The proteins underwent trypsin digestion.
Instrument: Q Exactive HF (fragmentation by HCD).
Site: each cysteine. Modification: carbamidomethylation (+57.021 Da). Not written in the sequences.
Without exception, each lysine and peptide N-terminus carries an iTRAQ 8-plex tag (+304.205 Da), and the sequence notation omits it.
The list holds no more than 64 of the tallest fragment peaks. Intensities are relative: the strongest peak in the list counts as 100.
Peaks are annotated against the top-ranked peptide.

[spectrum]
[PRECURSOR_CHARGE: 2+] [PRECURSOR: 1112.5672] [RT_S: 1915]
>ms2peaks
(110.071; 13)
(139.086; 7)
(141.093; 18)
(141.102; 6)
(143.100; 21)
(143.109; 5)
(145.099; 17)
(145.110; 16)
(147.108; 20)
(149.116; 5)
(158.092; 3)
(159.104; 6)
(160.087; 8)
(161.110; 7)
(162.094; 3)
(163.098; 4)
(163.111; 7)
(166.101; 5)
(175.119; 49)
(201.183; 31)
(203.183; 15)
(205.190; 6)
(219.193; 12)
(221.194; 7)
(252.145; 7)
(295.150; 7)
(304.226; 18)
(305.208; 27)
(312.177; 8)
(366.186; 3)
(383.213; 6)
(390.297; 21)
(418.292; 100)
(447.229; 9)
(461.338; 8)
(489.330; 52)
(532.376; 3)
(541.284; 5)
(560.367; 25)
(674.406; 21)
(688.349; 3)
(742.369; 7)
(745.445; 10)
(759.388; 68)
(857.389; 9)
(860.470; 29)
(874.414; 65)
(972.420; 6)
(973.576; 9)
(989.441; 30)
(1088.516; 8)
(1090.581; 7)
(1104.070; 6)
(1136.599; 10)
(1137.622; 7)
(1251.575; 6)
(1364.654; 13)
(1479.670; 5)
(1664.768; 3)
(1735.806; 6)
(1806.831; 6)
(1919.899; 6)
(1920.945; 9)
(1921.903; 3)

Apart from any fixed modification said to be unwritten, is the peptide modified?
Yes, list deamidation on N10.

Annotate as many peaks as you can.
- 175.119: y1 +R
- 312.177: y2 +H
- 383.213: y3 +A
- 541.284: y5 +GT
- 688.349: y6 +F
- 759.388: y7 +A
- 874.414: y8 +D
- 989.441: y9 +N(deam)
- 1088.516: y10 +V
- 1251.575: y11 +Y
- 1364.654: y12 +L
- 1479.670: y13 +D
- 1664.768: y15 +NA
- 1735.806: y16 +A
- 1806.831: y17 +A
- 418.292: b1 +L
- 489.330: b2 +A
- 560.367: b3 +A
- 674.406: b4 +N
- 745.445: b5 +A
- 860.470: b6 +D
- 973.576: b7 +L
- 158.092: y1-NH3
- 295.150: y2-NH3
- 366.186: y3-NH3
- 742.369: y7-NH3
- 857.389: y8-NH3
- 972.420: y9-NH3
- 390.297: a1
- 461.338: a2
- 532.376: a3
- 1104.070: prec-NH3²⁺
- 110.071: immonium H

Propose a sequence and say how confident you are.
{"LAANADLYVN(deam)DAFGTAHR": 0.99}

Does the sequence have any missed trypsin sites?
No missed cleavages.